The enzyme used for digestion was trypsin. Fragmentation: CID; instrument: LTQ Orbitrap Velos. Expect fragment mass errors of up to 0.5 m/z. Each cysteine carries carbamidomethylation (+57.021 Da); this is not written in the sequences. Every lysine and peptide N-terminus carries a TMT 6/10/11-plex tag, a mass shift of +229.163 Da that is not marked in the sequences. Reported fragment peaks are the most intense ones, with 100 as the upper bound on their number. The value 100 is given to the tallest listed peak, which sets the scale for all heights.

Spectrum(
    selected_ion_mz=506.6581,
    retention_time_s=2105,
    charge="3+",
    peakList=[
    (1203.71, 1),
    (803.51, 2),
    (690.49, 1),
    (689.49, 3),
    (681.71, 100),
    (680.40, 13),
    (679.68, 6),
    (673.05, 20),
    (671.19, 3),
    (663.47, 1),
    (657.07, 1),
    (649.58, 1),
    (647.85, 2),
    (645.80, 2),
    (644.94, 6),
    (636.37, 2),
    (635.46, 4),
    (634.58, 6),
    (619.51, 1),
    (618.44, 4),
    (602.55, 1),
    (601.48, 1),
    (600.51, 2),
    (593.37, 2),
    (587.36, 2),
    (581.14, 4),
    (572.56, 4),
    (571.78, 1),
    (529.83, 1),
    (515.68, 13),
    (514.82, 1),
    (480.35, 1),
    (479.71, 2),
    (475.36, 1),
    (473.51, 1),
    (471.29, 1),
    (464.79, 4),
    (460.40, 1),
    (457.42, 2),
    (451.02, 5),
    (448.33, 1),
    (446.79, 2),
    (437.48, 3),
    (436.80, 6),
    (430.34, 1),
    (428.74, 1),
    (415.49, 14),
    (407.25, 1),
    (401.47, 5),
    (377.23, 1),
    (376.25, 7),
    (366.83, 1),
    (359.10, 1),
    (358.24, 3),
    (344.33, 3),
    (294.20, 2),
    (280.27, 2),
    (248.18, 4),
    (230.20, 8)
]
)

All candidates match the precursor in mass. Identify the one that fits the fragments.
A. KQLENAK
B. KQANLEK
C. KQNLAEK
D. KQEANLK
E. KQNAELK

E, namely KQNAELK.

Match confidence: 99%
Fragment assignments: b1++ at 294.20 | y1 at 376.25 | y1 isotope at 377.23 | b3++ at 415.49 | b4++ at 451.02 | b5++ at 515.68 | y3-H2O at 600.51 | y3-H2O isotope at 601.48 | y3 at 618.44 | y3 isotope at 619.51 | y4 at 689.49 | y4 isotope at 690.49